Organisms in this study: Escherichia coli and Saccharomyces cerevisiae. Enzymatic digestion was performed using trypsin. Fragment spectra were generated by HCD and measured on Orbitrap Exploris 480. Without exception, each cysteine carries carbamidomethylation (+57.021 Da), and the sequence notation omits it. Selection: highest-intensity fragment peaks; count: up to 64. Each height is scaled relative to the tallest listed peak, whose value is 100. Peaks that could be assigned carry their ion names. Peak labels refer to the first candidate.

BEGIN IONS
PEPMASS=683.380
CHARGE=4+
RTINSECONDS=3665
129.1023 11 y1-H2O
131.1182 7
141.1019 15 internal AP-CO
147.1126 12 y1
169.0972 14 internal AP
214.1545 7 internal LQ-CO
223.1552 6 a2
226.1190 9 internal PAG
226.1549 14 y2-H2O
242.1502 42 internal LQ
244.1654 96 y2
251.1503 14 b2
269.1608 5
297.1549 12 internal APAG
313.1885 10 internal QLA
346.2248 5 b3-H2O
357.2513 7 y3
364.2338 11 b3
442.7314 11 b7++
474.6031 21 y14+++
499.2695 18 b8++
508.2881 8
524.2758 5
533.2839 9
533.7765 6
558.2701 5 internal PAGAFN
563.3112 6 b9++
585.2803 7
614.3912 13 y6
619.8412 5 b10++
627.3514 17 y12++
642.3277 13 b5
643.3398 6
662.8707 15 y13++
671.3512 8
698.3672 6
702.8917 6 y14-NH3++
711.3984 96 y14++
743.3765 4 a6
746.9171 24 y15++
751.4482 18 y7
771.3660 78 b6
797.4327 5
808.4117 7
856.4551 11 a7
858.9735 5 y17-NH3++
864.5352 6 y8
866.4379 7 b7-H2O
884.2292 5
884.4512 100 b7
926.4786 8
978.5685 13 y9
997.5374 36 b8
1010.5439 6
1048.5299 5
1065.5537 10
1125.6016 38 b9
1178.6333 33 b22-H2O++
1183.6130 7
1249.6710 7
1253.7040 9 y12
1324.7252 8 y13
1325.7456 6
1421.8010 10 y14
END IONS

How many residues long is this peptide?
The peptide is 25 residues long.

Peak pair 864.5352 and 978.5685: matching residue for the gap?
The distance between the peaks is 114.0333, which fits the residue mass of asparagine (N), 114.0429.

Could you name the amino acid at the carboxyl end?
Lysine [K].

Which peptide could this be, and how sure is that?
HLIYDEILQLAPAGAFNLHGSLLPK
Confidence in the match: firm

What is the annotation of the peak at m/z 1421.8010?
The signal at m/z 1421.8010 is annotated y14: the last 14 residues (PAGAFNLHGSLLPK), charge 1+.